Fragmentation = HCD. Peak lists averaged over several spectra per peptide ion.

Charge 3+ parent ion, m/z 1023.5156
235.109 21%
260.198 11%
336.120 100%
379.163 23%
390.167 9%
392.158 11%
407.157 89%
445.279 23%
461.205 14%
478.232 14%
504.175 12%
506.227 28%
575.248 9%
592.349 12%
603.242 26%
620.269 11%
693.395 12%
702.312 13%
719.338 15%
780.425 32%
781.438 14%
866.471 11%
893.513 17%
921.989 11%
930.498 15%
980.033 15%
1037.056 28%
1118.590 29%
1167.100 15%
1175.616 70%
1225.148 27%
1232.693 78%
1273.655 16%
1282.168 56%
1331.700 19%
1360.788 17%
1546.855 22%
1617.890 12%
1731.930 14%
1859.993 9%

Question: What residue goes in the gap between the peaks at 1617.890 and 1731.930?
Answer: Observed 114.040, residue mass 114.043, matched to asparagine (N).

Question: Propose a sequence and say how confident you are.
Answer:
* GDYAVNVNYNVQNAGEKPLEISTFGQLK - near certain, 99%

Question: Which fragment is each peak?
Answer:
y2	260.198
y4	445.279
y5	592.349
y6	693.395
y7	780.425
y8	893.513
y11	1232.693
y12	1360.788
y14	1546.855
y15	1617.890
y16	1731.930
y16 2+	866.471
y17	1859.993
y17 2+	930.498
y18 2+	980.033
y19 2+	1037.056
y20 2+	1118.590
y21 2+	1175.616
y22 2+	1225.148
y23 2+	1282.168
y24 2+	1331.700
b3	336.120
b4	407.157
b5	506.227
b6	620.269
b7	719.338
y17-NH3 2+	921.989
y21-NH3 2+	1167.100
y23-NH3 2+	1273.655
b6-NH3	603.242
b7-NH3	702.312
a4	379.163
a5	478.232
int. YA	235.109
int. NYN	392.158
y7 13C	781.438

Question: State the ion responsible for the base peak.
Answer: That's b3 at m/z 336.120, in other words the first 3 residues (GDY), charge 1+.

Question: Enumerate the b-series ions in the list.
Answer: b3, b4, b5, b6 and b7.

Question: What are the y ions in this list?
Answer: y2, y4, y5, y6, y7, y8, y11, y12, y14, y15, y16, y17, y18, y19, y20, y21, y22, y23 and y24.